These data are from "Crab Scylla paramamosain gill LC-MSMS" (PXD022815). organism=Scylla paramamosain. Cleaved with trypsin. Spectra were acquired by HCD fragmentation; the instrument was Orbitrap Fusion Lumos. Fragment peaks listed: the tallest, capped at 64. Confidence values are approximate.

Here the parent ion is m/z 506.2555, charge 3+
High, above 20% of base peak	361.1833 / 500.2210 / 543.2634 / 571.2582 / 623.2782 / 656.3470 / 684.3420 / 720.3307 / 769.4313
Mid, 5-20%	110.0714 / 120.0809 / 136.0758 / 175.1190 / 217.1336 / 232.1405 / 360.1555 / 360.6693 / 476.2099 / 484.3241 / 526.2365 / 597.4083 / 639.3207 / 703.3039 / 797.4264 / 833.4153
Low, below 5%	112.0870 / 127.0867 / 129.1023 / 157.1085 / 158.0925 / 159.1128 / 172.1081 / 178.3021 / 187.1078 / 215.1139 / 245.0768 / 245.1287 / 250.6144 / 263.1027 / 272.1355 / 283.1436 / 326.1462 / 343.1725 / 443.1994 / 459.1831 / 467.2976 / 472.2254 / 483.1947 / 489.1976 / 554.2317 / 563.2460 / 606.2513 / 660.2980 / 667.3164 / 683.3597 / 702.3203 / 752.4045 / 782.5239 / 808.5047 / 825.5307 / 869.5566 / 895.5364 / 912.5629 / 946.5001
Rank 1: RDGNGAIIPFDEGR (high)
Bond coverage: 11 of 13; Precursor neutral mass: 1515.745 Da; Order not fixed by the main ion series: R1-D2, G3-N4
What each peak is: [(112.0870, "imm(R-17)"), (120.0809, "imm(F)"), (157.1085, "y1-18"), (158.0925, "y1-17"), (175.1190, "y1"), (215.1139, "y2-17"), (217.1336, "internal PF-28"), (232.1405, "y2"), (245.0768, "internal DE"), (245.1287, "internal PF"), (250.6144, "b5^2"), (263.1027, "internal FD"), (272.1355, "b2"), (343.1725, "y3-18"), (360.1555, "internal PFD"), (360.6693, "y6^2"), (361.1833, "y3"), (443.1994, "b4"), (459.1831, "y4-17"), (472.2254, "a5"), (476.2099, "y4"), (483.1947, "b5-17"), (489.1976, "internal PFDE"), (500.2210, "b5"), (543.2634, "a6"), (554.2317, "b6-17"), (571.2582, "b6"), (606.2513, "y5-17"), (623.2782, "y5"), (656.3470, "a7"), (667.3164, "b7-17"), (684.3420, "b7"), (702.3203, "y6-18"), (703.3039, "y6-17"), (720.3307, "y6"), (769.4313, "a8"), (797.4264, "b8"), (833.4153, "y7"), (946.5001, "y8")]